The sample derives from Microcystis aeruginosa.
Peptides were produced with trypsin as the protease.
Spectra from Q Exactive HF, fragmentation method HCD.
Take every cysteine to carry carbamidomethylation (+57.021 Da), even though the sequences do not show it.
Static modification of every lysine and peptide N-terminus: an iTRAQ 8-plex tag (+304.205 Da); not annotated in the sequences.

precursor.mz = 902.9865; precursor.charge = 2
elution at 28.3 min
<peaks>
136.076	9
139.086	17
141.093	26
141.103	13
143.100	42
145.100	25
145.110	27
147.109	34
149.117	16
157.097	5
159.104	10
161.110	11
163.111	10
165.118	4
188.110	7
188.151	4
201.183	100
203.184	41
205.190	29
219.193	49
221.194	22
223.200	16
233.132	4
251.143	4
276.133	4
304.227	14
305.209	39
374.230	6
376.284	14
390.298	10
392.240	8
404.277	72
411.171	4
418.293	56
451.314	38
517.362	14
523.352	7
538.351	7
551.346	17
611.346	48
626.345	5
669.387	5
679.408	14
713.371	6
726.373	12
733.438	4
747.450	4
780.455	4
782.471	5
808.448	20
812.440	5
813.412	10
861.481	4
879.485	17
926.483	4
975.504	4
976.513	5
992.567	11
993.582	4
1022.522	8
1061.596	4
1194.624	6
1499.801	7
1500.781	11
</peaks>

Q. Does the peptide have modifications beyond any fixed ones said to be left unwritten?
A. Modified: yes (deamidation on N8).

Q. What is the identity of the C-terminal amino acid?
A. Lysine, written K.

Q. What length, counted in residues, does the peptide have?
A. The peptide has 10 residues.

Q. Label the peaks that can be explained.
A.
451.314  y1+ +K
611.346  y2+ +C
726.373  y3+ +N[Deamidated]
813.412  y4+ +S
926.483  y5+ +L
404.277  b1+ +V
551.346  b2+ +F
679.408  b3+ +Q
808.448  b4+ +E
879.485  b5+ +A
992.567  b6+ +L
1194.624  b8+ +SN[Deamidated]
861.481  b5-H2O+
1061.596  b7-H2O+
376.284  a1+
523.352  a2+
780.455  a4+
305.209  tag ion

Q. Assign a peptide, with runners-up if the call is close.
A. VFQEALSN[Deamidated]CK
Match confidence: 0.99